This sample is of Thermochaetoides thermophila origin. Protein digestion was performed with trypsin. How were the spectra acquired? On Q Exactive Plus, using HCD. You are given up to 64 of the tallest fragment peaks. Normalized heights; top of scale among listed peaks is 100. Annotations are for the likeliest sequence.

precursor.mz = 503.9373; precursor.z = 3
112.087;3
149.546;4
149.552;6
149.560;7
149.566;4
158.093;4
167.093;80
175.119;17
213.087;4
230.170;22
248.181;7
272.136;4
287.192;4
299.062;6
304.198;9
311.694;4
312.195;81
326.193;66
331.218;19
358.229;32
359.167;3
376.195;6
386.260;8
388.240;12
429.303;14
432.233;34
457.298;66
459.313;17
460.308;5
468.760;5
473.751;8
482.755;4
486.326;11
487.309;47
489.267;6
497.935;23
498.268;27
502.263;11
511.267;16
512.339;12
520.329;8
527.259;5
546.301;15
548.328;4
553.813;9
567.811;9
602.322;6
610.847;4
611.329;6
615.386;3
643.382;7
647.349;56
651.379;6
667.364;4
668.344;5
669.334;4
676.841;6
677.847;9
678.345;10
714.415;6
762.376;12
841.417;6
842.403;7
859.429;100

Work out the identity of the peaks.
y1 +R = 175.119; y3 +SN = 376.195; y5 +GI = 546.301; y6 +T = 647.349; y7 +D = 762.376; y8 +P = 859.429; y9^2 +H(+57.02) = 527.259; b1 +(+229.16)-Q = 358.229; b2 +V = 457.298; b3 +H(+57.02) = 651.379; b3^2 = 326.193; b5^2 +PD = 432.233; b6^2 +T = 482.755; b7^2 +G = 511.267; b8^2 +I = 567.811; b9^2 +S = 611.329; b10^2 +N = 668.344; y1-NH3 = 158.093; y2-NH3 = 272.136; y3-NH3 = 359.167; y8-H2O = 841.417; y8-NH3 = 842.403; b6-H2O^2 = 473.751; b7-H2O^2 = 502.263; b9-H2O^2 = 602.322; a2 = 429.303; p-H2O^3 = 497.935; p-NH3^3 = 498.268; int. PD = 213.087; immonium R-NH3 = 112.087; whole tag = 230.170

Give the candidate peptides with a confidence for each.
(+229.16)-QVH(+57.02)PDTGISNR - highly likely

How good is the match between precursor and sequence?
The mass error is +0.1 ppm, as the calculated m/z is 503.9372.

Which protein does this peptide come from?
Histone H2B (CTHT_0048210, G0SAY2, Chaetomium thermophilum), residues 61 to 71.

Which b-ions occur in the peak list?
b1, b2, b3, b5, b6, b7, b8, b9 and b10.